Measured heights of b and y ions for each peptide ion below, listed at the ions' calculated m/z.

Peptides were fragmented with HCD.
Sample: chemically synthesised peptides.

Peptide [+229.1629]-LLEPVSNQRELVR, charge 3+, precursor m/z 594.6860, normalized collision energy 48
```text
175.119 9199 y1
274.187 800 y2
336.711 100 y5++
343.254 10000 b1
387.271 1700 y3
400.741 200 y6++
456.338 6299 b2
457.762 100 y7++
501.278 400 y8++
516.314 1400 y4
585.381 9199 b3
599.339 1200 y10++
633.872 300 b9++
682.434 400 b4
698.393 200 b10++
720.402 200 y12++
781.502 300 b5
868.534 100 b6
1197.670 100 y10
```

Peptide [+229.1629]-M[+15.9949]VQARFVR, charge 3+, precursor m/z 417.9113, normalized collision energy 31
```text
175.119 10000 y1
211.132 230 y3++
274.187 2299 y2
289.182 230 y4++
324.701 920 y5++
377.206 2413 b1
388.730 690 y6++
416.239 1494 b5++
421.256 7817 y3
438.264 6436 y7++
476.274 3562 b2
489.773 920 b6++
539.307 1149 b7++
604.333 1149 b3
675.370 460 b4
```

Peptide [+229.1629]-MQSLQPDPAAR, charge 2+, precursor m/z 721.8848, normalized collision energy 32
```text
175.119 1000 y1
361.211 600 b1
414.246 10000 y4
489.269 600 b2
576.301 500 b3
626.326 300 y6
689.385 1000 b4
754.384 100 y7
817.444 1801 b5
867.468 100 y8
954.500 200 y9
1029.524 5298 b7
1082.559 300 y10
```

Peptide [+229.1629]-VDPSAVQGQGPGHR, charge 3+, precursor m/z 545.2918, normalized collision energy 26
```text
175.119 600 y1
233.630 300 y4++
262.140 600 y5++
312.178 200 y2
326.170 200 y6++
354.680 1100 y7++
369.199 200 y3
418.710 1500 y8++
444.266 1801 b2
466.252 1600 y4
468.244 1300 y9++
503.762 300 y10++
523.274 3401 y5
595.805 1300 y12++
628.350 1300 b4
651.332 1200 y6
699.387 10000 b5
708.354 6802 y7
730.378 500 b13++
798.456 4399 b6
836.412 4500 y8
926.514 800 b7
935.481 500 y9
983.536 300 b8
1111.594 200 b9
1168.616 100 b10
```

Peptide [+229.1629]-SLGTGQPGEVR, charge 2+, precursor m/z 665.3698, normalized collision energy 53
```text
175.119 10000 y1
274.187 6401 y2
317.202 6802 b1
403.230 200 y3
430.286 1700 b2
460.251 200 y4
487.308 2300 b3
557.304 1000 y5
588.355 1300 b4
645.377 1200 b5
742.384 200 y7
773.435 700 b6
900.453 100 y9
```

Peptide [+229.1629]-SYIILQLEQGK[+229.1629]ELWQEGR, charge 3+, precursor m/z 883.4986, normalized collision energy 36
```text
175.119 2700 y1
232.140 5200 y2
317.202 3501 b1
361.183 1100 y3
480.266 4900 b2
489.242 1801 y4
593.350 8198 b3
637.856 500 y8++
666.367 1400 y9++
675.321 2200 y5
706.434 10000 b4
730.396 3301 y10++
788.405 2500 y6
794.918 1300 y11++
819.518 7300 b5
851.460 3799 y12++
866.524 2000 b11++
915.489 2100 y13++
917.448 1500 y7
931.045 3201 b12++
947.576 4399 b6
972.031 2800 y14++
987.587 2400 b13++
1028.573 2900 y15++
1060.660 1300 b7
1080.627 1300 b14++
1085.115 1801 y16++
1144.656 1200 b15++
1166.647 2000 y17++
1189.703 1899 b8
1209.178 1200 b16++
1237.688 2300 b17++
1274.705 500 y8
1317.762 500 b9
1331.727 1700 y9
1459.786 1000 y10
1588.828 1100 y11
1701.912 600 y12
1829.971 400 y13
```

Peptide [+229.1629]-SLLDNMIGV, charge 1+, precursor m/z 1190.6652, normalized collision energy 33
```text
317.202 2500 b1
430.286 3999 b2
543.370 3201 b3
658.397 10000 b4
772.440 7900 b5
903.481 8999 b6
1016.565 4199 b7
1073.586 1500 b8
```

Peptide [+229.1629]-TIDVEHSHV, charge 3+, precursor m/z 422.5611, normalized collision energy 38
```text
118.086 500 y1
240.122 600 y4++
255.145 2500 y2
331.218 2900 b1
342.177 1500 y3
444.302 2600 b2
462.753 400 b6++
479.236 600 y4
506.269 200 b7++
559.329 10000 b3
608.279 400 y5
658.397 900 b4
787.440 1200 b5
924.499 100 b6
```

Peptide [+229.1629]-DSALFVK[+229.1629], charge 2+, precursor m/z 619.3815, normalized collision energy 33
```text
345.197 8198 b1
376.276 10000 y1
432.229 3401 b2
475.344 6099 y2
503.266 6401 b3
616.350 10000 b4
622.413 7900 y3
735.497 3601 y4
763.419 7500 b5
806.534 2600 y5
862.487 4700 b6
893.566 5000 y6
```

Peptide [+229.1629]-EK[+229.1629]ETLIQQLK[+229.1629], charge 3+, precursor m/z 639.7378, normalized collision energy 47
```text
358.739 1000 b2++
359.213 2800 b1
376.276 8901 y1
423.260 7598 b3++
473.784 10000 b4++
486.326 200 y6++
489.360 4700 y2
530.326 5000 b5++
586.868 1200 b6++
617.418 2100 y3
650.897 800 b7++
714.927 200 b8++
716.471 700 b2
745.477 1600 y4
845.513 1700 b3
858.561 700 y5
946.561 1801 b4
1059.645 1100 b5
1172.729 300 b6
```

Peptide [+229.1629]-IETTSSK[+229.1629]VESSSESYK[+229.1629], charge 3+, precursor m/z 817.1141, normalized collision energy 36
```text
343.254 5557 b1
376.276 10000 y1
472.297 3889 b2
539.339 2222 y2
573.345 1666 b3
603.361 5000 b7++
626.371 5557 y3
652.895 3333 b8++
674.392 1666 b4
717.416 7222 b9++
755.414 3333 y4
760.932 2778 b10++
761.424 3333 b5
801.443 2778 y10++
804.448 1666 b11++
842.446 3333 y5
844.959 1666 y11++
847.964 1666 b12++
888.475 2222 y12++
912.486 3333 b13++
929.478 2778 y6
938.999 2222 y13++
956.002 2222 b14++
989.523 5000 y14++
1016.510 4443 y7
1037.533 1111 b15++
1054.044 6665 y15++
1145.552 6665 y8
1244.621 2778 y9
```

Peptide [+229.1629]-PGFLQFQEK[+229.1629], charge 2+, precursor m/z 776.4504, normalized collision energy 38
```text
327.223 400 b1
376.276 10000 y1
384.244 5898 b2
505.318 3999 y2
531.313 8999 b3
633.377 3301 y3
644.397 5000 b4
772.456 5498 b5
780.445 4399 y4
908.504 2300 y5
919.524 1899 b6
1021.588 1801 y6
1047.583 1500 b7
1168.656 600 y7
1176.625 1100 b8
1225.678 800 y8
```

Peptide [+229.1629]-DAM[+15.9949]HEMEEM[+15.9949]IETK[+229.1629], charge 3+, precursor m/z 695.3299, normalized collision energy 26
```text
345.197 300 b1
350.668 1400 b4++
376.276 3201 y1
415.189 5298 b5++
416.234 400 b2
433.746 300 y5++
477.323 5200 y2
480.709 2100 b6++
545.231 3899 b7++
563.270 600 b3
606.366 8999 y3
609.752 6299 b8++
683.270 10000 b9++
700.329 1100 b4
719.450 5098 y4
739.812 2900 b10++
804.333 2500 b11++
854.857 300 b12++
866.485 1700 y5
960.412 400 b6
995.528 1600 y6
1089.454 600 b7
1124.571 900 y7
1218.497 600 b8
1255.611 900 y8
```

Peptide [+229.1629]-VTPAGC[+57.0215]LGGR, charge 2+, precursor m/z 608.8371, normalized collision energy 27
```text
175.119 2500 y1
329.239 10000 b1
402.246 800 y4
430.286 9302 b2
444.721 600 y9++
598.376 1500 b4
619.298 900 y6
655.398 1200 b5
787.388 8701 y8
815.428 1801 b6
888.436 8501 y9
928.512 1801 b7
985.534 700 b8
1042.555 1000 b9
```